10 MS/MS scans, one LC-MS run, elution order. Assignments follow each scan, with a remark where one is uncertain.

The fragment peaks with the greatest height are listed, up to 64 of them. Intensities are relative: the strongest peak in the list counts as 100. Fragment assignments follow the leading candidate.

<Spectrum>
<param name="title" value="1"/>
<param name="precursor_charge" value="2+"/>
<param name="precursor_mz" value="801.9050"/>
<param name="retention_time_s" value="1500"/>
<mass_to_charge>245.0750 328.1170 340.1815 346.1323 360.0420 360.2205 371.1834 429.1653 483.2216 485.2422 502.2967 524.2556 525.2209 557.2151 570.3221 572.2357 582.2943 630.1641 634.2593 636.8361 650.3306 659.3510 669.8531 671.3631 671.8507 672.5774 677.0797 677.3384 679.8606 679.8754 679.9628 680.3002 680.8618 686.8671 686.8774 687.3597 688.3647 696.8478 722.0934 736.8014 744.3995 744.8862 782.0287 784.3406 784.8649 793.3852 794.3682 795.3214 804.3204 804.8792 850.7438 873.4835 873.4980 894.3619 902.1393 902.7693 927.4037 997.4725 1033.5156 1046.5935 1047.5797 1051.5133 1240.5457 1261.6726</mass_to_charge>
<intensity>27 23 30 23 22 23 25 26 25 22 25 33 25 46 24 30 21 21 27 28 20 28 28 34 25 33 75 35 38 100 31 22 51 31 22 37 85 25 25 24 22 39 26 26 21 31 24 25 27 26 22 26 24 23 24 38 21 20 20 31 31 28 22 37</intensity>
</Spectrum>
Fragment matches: nothing assigned
Proposed sequence: no peptide assigned

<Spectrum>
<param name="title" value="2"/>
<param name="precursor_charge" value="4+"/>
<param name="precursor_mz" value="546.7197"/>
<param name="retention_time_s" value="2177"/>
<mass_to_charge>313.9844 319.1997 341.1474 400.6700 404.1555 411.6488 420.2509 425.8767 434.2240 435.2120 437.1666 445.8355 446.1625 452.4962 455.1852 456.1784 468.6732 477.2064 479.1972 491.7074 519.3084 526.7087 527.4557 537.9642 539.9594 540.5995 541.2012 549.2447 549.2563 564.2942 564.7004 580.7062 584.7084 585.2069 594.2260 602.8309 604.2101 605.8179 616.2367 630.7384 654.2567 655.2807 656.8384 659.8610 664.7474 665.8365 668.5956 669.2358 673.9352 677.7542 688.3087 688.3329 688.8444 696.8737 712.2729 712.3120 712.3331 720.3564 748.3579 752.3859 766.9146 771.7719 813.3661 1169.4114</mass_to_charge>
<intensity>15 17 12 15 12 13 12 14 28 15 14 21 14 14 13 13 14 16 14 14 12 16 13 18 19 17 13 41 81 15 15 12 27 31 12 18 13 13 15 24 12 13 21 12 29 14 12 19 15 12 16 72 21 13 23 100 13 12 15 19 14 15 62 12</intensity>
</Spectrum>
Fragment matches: y3 at 319.1997, y4 at 434.2240, b4 at 477.2064, y8-17^2+ at 491.7074, y5 at 549.2563, y6 at 712.3120, y7 at 813.3661
Proposed sequence: QYANDNGVDGEWTYDDATK and a sodium ion in place of a proton (+21.982 Da), position not fixed by the fragments
Chance of being right: 40%

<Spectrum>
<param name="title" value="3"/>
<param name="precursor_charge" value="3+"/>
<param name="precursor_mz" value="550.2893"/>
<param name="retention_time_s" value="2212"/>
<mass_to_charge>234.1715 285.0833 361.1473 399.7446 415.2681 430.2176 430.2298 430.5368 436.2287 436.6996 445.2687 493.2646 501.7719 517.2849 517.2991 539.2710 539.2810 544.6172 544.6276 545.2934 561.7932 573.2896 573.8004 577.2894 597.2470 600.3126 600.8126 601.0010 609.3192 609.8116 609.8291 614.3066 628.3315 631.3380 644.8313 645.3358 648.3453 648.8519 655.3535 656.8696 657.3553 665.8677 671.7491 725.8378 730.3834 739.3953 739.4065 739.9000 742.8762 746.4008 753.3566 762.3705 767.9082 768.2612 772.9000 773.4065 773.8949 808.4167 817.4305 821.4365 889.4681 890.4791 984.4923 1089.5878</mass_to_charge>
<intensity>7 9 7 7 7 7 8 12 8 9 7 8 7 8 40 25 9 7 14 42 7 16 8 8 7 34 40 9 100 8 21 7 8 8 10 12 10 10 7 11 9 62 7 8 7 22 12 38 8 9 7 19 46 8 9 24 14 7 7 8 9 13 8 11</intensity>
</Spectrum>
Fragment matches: b8-17^2+ at 436.2287, b9-18^2+ at 493.2646, y9^2+ at 501.7719, y5 at 517.2991, prec-17^3+ at 544.6172, y10^2+ at 545.2934, y11-18^2+ at 600.3126, y11-17^2+ at 600.8126, y11^2+ at 609.3192, y6-18 at 628.3315, y12-18^2+ at 656.8696, y12-17^2+ at 657.3553, y12^2+ at 665.8677, y13-18^2+ at 730.3834, y13^2+ at 739.3953, y13^2+ isotope at 739.9000, b14-18^2+ at 742.8762, y14^2+ at 767.9082, y8 at 889.4681, y10 at 1089.5878
Proposed sequence: NGFIQSLKDD[Methyl]PSVSK
Chance of being right: 45%
Close rivals: NGFIQSLK[Methyl]DDPSVSK (30%); NGFIQSLKD[Methyl]DPSVSK (15%)
The doubt is over which residue is modified.

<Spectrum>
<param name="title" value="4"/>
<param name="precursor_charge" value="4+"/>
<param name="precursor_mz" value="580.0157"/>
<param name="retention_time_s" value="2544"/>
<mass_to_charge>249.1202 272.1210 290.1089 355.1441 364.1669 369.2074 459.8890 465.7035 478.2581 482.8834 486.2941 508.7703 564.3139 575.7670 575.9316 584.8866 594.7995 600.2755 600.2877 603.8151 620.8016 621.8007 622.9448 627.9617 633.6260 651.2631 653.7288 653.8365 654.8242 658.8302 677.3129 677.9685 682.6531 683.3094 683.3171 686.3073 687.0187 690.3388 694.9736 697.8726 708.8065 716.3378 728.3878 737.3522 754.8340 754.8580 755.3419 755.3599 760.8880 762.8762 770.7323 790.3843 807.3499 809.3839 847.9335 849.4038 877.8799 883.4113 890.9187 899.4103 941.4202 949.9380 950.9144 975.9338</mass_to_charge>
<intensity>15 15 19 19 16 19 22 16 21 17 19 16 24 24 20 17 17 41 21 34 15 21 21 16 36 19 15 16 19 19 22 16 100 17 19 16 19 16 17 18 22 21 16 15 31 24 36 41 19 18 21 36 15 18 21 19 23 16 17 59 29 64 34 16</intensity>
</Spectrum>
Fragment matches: b3 at 272.1210, y11^3+ at 459.8890, prec-17^4+ at 575.7670, y10^2+ at 620.8016, y16^3+ at 633.6260, y17^3+ at 682.6531, y12^2+ at 754.8580, b14-18^2+ at 755.3419, y12^2+ isotope at 755.3599, y6 at 790.3843, y15^2+ at 899.4103, y16-17^2+ at 941.4202, y16^2+ at 949.9380
Proposed sequence: GDVFTCSVMHEALHNHYTQK
Chance of being right: 55%

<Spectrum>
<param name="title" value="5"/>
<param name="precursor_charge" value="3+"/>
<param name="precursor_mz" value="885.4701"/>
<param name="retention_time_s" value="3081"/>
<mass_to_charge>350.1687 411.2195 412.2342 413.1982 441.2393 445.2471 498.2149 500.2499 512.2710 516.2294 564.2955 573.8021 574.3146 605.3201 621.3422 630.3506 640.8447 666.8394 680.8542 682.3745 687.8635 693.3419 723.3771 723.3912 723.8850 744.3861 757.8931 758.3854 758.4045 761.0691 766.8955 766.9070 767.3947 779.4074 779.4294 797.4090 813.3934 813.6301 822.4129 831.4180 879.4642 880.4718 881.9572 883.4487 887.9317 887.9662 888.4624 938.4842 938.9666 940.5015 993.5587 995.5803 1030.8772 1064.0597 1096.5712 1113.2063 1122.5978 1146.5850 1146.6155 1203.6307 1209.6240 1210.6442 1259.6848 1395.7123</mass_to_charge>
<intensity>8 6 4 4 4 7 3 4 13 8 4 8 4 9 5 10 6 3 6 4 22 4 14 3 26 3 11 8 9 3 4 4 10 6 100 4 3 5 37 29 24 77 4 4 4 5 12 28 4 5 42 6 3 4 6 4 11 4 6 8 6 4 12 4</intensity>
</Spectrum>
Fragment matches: nothing assigned
Proposed sequence: unassigned

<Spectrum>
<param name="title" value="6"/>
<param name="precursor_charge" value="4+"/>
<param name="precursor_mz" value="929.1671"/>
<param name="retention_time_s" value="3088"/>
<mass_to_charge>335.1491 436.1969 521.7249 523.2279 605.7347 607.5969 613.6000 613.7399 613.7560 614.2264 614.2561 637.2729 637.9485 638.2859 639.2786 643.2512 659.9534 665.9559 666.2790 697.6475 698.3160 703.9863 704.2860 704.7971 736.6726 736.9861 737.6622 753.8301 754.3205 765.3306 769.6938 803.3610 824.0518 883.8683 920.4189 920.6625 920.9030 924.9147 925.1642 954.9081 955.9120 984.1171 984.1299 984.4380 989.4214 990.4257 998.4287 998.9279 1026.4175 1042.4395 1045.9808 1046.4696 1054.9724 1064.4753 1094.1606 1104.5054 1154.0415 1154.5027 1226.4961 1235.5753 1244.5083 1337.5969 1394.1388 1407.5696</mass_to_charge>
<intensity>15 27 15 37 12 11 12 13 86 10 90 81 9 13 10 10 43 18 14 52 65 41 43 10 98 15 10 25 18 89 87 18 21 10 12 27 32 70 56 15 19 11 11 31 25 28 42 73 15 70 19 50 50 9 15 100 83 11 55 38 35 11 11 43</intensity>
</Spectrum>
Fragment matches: y2 at 335.1491, y3 at 436.1969, y8^2+ at 521.7249, y4 at 523.2279, y9-18^2+ at 613.7560, y9-18^2+ isotope at 614.2561, y5 at 637.2729, internal YW[Oxidation]NY at 643.2512, b19^3+ at 665.9559, b11-18^2+ at 666.2790, y10^2+ at 704.2860, b21^3+ at 736.6726, y11^2+ at 753.8301, b13^2+ at 754.3205, y6 at 765.3306, b22^3+ at 769.6938, y12^2+ at 803.3610, b23^3+ at 824.0518, b16^2+ at 883.8683, prec-17^4+ at 924.9147, prec-17^4+ isotope at 925.1642, b18^2+ at 954.9081, b19-18^2+ at 989.4214, b19^2+ at 998.4287, b19^2+ isotope at 998.9279, y8 at 1042.4395, b20^2+ at 1054.9724, b28^3+ at 1064.4753, b21^2+ at 1104.5054, b22^2+ at 1154.0415, y9-18 at 1226.4961, b23^2+ at 1235.5753, y9 at 1244.5083, y10 at 1407.5696
Proposed sequence: MYFLTAHHC[Carbamidomethyl]GMGTASTAASIVVYW[Oxidation]NYQNSTC[Carbamidomethyl]R
Chance of being right: 40%

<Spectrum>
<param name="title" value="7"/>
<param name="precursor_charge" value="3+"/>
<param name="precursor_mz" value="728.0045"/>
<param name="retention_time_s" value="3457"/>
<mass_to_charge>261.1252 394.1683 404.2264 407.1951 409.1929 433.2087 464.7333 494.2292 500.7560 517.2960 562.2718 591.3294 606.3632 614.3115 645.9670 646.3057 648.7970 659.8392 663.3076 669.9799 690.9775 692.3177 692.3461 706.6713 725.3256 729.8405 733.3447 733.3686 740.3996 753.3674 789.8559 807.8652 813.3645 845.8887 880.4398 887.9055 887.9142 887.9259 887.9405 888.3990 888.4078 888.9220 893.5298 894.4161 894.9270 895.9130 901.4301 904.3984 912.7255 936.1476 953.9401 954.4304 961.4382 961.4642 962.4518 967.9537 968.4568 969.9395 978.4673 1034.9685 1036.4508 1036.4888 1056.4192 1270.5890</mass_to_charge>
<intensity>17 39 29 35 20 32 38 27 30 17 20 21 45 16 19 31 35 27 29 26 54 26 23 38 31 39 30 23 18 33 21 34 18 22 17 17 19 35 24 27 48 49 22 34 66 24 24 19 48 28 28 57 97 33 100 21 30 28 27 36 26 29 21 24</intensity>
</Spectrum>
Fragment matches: nothing assigned
Proposed sequence: unidentified

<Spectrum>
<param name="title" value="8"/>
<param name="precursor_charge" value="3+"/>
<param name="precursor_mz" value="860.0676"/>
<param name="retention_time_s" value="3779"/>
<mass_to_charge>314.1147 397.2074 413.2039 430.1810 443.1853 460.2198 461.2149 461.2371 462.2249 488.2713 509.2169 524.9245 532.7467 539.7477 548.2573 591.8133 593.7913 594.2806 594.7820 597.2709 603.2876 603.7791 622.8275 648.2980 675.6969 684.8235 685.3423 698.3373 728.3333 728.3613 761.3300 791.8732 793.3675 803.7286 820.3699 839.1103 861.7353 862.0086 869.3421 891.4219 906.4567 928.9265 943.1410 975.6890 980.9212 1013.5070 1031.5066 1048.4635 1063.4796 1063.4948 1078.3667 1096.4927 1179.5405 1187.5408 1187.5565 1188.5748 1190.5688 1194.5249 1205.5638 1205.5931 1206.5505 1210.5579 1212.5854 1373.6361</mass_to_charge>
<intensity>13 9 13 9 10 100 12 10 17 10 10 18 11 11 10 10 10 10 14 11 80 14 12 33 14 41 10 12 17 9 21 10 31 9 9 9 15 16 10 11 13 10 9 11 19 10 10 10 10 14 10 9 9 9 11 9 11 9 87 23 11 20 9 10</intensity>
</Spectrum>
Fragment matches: internal PSDI at 413.2039, y3-18 at 460.2198, b5 at 488.2713, y10-18^2+ at 594.2806, y10-17^2+ at 594.7820, y10^2+ at 603.2876, b6 at 648.2980, y11^2+ at 684.8235, b7-18 at 761.3300, y6 at 793.3675, y15-18^2+ at 891.4219, y7 at 906.4567, b10 at 1063.4948, y18^2+ at 1096.4927, y20-18^2+ at 1187.5408, y10-18 at 1187.5565, y10 at 1205.5638, b11 at 1210.5579, b12 at 1373.6361
Proposed sequence: SVSLTC[Carbamidomethyl]MINGFYPSDISVEW[Oxidation]EK
Chance of being right: 35%

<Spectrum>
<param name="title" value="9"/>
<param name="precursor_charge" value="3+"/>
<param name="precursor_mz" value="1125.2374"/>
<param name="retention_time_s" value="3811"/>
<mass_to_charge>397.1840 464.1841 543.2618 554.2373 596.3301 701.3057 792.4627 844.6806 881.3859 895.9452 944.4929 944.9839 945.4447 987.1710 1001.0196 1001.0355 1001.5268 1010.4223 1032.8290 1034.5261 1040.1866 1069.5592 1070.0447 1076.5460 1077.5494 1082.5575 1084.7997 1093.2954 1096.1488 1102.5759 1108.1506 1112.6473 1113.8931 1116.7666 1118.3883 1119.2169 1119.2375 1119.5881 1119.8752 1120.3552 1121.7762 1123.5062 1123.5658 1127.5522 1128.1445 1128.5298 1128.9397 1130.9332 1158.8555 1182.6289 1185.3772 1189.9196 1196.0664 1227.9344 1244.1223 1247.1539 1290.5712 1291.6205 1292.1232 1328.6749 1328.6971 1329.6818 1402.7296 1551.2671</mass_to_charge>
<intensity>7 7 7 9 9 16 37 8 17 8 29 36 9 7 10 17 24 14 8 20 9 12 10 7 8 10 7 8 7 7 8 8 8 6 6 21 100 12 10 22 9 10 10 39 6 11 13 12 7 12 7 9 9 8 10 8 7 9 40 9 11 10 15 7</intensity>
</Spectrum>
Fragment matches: y10^2+ at 596.3301, y7 at 792.4627, b7 at 881.3859, y15^2+ at 895.9452, y16^2+ at 944.4929, y17^2+ at 1001.0196, b8 at 1010.4223, y18^2+ at 1069.5592, prec-18^3+ at 1119.2375, b9 at 1123.5062, y20^2+ at 1182.6289, y21^2+ at 1247.1539, b21^2+ at 1291.6205, y22^2+ at 1328.6971
Proposed sequence: EQQNAFYEILHLPNLNEEQRN[Deamidated]GFIQSLK
Chance of being right: 85%

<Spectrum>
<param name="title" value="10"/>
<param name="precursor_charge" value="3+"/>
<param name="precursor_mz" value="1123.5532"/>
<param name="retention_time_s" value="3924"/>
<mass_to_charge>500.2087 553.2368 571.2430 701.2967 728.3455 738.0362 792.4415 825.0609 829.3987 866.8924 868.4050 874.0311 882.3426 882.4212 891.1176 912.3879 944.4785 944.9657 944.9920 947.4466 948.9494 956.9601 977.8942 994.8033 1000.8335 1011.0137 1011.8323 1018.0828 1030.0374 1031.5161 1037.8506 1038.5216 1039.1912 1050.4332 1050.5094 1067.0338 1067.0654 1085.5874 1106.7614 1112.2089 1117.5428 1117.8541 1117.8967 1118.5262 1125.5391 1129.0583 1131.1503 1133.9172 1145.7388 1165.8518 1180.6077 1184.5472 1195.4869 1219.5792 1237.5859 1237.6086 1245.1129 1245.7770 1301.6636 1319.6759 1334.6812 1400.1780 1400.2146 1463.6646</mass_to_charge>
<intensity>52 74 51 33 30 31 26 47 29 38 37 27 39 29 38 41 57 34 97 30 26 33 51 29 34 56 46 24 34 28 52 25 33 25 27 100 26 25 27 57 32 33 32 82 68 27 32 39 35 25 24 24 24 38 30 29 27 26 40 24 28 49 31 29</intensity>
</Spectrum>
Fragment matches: b4 at 500.2087, b5-18 at 553.2368, b5 at 571.2430, b6-17 at 701.2967, y16^2+ at 944.4785, y26^3+ at 1037.8506, y18^2+ at 1067.0338, prec-18^3+ at 1117.5428, prec-17^3+ at 1117.8541, b10-17 at 1219.5792, b12-18 at 1463.6646
Proposed sequence: EQQNAFYEILNMPNLNEEQRN[Deamidated]GFIQSLK
Chance of being right: 35%
Close rivals: EQQNAFYEILNMPN[Deamidated]LNEEQRNGFIQSLK (5%); EQQNAFYEILNMPNLN[Deamidated]EEQRNGFIQSLK (5%)
The doubt is over which residue is modified.

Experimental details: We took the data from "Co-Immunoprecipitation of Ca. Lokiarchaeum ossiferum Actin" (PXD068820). The sample comes from Candidatus Lokiarchaeum ossiferum. The study asks which proteins interact with the archaeal actin homologue (Lokiactin) in the Asgard archaeon Candidatus Lokiarchaeum ossiferum, as part of work on actin-dependent protrusion dynamics and crawling motility. Formaldehyde-crosslinked enrichment cultures were lysed, and Lokiactin complexes were immunoprecipitated with an anti-Lokiactin antibody, with IgG beads as the negative control, in replicate pull-downs. Sample details: material: formaldehyde-crosslinked cell lysate; treatment: anti-Lokiactin antibody pull-down; extract: immunoprecipitation, on-bead digest. Digested with trypsin. Data were collected on timsTOF HT.